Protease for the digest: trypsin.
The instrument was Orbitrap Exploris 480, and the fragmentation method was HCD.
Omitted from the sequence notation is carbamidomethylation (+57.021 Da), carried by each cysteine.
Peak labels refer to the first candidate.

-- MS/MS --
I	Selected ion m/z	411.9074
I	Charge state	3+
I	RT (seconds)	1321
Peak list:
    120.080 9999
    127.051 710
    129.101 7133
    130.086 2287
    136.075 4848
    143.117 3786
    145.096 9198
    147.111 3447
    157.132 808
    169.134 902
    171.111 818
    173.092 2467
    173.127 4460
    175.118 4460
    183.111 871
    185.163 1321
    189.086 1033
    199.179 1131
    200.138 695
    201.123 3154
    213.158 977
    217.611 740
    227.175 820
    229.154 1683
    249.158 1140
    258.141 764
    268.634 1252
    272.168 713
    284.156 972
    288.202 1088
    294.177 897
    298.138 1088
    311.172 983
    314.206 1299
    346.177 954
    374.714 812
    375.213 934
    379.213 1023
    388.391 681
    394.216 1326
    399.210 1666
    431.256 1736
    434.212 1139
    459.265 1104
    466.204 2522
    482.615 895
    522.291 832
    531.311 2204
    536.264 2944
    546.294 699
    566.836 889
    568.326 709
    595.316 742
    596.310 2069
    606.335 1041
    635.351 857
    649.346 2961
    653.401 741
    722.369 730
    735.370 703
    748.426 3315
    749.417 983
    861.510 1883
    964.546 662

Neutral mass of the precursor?
(m/z − 1.00728) × 3 = 1232.700 Da.

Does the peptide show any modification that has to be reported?
No reportable modification.

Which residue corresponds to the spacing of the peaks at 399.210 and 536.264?
Subtraction gives 137.054, which matches the residue mass of histidine (H) (137.059).

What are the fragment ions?
* 175.12 = y1
* 399.21 = y3
* 536.26 = y4
* 268.63 = y4 2+
* 649.35 = y5
* 748.43 = y6
* 374.71 = y6 2+
* 861.51 = y7
* 431.26 = y7 2+
* 531.31 = y9 2+
* 566.84 = y10 2+
* 173.09 = b2
* 145.10 = a2
* 314.21 = int. SLI

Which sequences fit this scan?
TASLIVLHSHR
Estimated confidence: 99%

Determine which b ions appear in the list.
b2.

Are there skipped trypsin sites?
None.

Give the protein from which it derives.
Chitinase-like protein C25A8.4 (cht-3, Q18143), residues 540 to 550.